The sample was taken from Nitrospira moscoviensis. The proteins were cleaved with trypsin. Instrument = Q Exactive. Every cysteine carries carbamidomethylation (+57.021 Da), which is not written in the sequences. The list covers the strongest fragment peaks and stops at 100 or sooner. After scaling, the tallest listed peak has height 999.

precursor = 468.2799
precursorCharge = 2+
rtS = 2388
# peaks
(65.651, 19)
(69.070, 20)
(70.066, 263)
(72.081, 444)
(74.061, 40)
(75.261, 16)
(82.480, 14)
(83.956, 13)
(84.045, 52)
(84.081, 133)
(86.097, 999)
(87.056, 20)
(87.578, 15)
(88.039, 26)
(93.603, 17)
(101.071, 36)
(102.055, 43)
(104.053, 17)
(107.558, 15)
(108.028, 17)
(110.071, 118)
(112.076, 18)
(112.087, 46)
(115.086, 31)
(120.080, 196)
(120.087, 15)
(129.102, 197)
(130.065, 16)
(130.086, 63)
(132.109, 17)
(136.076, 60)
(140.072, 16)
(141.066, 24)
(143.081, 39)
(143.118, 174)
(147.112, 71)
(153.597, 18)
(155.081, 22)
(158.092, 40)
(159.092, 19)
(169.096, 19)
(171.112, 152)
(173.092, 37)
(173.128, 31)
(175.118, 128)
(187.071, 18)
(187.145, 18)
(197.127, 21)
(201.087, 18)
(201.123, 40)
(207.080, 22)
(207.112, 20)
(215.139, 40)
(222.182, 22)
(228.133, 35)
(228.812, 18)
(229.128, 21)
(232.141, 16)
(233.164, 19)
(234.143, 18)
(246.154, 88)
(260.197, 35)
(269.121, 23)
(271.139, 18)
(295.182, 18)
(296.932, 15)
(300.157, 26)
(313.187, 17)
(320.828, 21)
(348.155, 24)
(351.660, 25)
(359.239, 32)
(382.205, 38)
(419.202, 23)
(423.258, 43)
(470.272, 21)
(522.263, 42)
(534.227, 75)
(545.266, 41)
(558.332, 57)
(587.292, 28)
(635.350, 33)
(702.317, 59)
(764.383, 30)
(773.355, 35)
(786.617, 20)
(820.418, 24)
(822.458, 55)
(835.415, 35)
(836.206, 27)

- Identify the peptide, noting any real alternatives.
  LGGATIYLK - 0.99

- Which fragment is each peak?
  T immonium at 74.061 | K-NH3 immonium at 84.081 | L/I immonium at 86.097 | y1-H2O at 129.102 | y1-NH3 at 130.086 | Y immonium at 136.076 | a2 at 143.118 | y1 at 147.112 | b2 at 171.112 | b3 at 228.133 | y2 at 260.197 | b5-H2O at 382.205 | y3 at 423.258 | y8 at 822.458
Probably mixed in: FRAPDDAAAQLAR, charge 3, m/z 467.91; its peaks: y1 at 175.118 | y2 at 246.154 | y3 at 359.239 | y5 at 558.332 | b5 at 587.292 | b6 at 702.317 | b7 at 773.355